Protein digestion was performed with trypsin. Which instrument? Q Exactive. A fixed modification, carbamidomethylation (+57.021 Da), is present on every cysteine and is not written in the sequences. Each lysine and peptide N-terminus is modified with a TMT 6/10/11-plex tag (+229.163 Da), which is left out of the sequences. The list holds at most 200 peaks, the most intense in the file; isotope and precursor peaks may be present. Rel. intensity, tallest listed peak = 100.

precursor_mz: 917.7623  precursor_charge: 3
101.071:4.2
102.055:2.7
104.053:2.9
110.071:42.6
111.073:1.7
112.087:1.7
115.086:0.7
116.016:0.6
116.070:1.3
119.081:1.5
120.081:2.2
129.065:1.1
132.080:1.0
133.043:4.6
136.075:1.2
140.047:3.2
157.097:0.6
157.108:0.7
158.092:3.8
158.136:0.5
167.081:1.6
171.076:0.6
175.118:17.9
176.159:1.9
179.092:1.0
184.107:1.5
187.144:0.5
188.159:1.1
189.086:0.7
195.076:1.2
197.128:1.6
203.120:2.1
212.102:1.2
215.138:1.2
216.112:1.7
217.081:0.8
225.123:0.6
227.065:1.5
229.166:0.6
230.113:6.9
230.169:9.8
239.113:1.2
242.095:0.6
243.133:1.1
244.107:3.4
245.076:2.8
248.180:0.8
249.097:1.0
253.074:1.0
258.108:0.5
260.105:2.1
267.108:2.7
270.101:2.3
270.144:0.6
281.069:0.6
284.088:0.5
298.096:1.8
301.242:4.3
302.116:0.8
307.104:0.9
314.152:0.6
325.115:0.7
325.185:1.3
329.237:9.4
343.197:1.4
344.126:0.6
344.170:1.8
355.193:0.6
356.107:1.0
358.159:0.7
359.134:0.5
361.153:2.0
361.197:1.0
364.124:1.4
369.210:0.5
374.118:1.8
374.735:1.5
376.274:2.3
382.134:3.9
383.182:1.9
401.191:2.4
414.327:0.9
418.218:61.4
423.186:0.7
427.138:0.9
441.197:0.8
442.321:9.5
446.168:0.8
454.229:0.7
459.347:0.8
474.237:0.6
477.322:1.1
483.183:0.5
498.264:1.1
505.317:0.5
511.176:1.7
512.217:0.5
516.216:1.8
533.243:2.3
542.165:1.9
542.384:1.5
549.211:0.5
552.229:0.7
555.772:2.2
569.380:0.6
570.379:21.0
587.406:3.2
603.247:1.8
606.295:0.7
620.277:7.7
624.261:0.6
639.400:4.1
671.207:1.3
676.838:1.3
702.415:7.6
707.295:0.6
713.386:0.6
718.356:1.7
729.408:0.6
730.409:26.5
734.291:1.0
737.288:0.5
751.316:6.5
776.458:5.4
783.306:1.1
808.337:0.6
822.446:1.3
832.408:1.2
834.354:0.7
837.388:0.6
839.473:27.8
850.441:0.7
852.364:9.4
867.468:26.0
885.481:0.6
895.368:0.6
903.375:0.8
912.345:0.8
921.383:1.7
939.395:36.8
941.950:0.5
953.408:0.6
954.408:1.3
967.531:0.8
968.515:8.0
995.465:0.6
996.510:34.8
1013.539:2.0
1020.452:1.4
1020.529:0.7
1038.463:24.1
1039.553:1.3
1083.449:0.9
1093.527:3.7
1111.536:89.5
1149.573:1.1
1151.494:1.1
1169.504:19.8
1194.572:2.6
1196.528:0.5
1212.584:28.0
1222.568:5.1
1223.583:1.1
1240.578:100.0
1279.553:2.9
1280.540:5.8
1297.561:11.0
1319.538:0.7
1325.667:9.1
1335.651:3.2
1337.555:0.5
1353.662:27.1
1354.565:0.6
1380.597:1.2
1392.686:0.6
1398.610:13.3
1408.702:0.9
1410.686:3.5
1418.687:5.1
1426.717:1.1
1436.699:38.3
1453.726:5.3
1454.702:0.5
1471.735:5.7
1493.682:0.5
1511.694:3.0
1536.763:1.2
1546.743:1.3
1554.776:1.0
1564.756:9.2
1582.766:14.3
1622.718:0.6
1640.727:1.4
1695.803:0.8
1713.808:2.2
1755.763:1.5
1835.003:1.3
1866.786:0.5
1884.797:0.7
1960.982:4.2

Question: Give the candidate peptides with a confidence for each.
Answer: VLQCHEDELTQMVSTMSDGWR
Certainty: firm

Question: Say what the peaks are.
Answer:
101.071  immonium Q
102.055  immonium E
104.053  immonium M
110.071  immonium H
112.087  immonium R-NH3
133.043  immonium C(cam)
157.108  y1-H2O
158.092  y1-NH3
171.076  internal ST-H2O
175.118  y1
187.144  internal LT-CO
189.086  internal ST
197.128  internal LT-H2O
212.102  internal TQ-H2O
215.138  internal LT
216.112  internal GW-CO
217.081  internal ED-CO
225.123  internal EL-H2O
227.065  internal ED-H2O
230.113  internal TQ
230.169  intact tag
239.113  internal HE-CO
243.133  internal EL
244.107  internal GW
245.076  internal ED
249.097  internal HE-H2O
260.105  internal QM
267.108  internal HE
270.101  internal CH-CO
298.096  internal CH
301.242  a1
325.185  internal LTQ-H2O
329.237  b1
343.197  internal LTQ
344.170  y2-NH3
356.107  internal EDE-H2O
358.159  internal DEL
359.134  internal DGW
361.153  internal TQM
361.197  y2
364.124  internal HED-H2O
374.118  internal EDE
382.134  internal HED
401.191  y3-NH3
414.327  a2
418.218  y3
427.138  internal CHE
442.321  b2
446.168  internal SDGW
474.237  internal LTQM
511.176  internal HEDE
516.216  y4-NH3
533.243  y4
542.165  internal CHED
542.384  a3
570.379  b3
603.247  y5-NH3
620.277  y5
702.415  a4
713.386  b4-NH3
730.409  b4
734.291  y6-NH3
751.316  y6
834.354  y7-H2O
839.473  a5
850.441  b5-NH3
852.364  y7
867.468  b5
921.383  y8-H2O
939.395  y8
941.950  b14-NH3 2+
968.515  a6
996.510  b6
1020.452  y9-H2O
1038.463  y9
1093.527  b7-H2O
1111.536  b7
1151.494  y10-H2O
1169.504  y10
1212.584  a8
1222.568  b8-H2O
1240.578  b8
1279.553  y11-H2O
1280.540  y11-NH3
1297.561  y11
1325.667  a9
1335.651  b9-H2O
1353.662  b9
1380.597  y12-H2O
1398.610  y12
1426.717  a10
1436.699  b10-H2O
1454.702  b10
1493.682  y13-H2O
1511.694  y13
1554.776  a11
1564.756  b11-H2O
1582.766  b11
1622.718  y14-H2O
1640.727  y14
1695.803  b12-H2O
1713.808  b12
1755.763  y15
1866.786  y16-H2O
1884.797  y16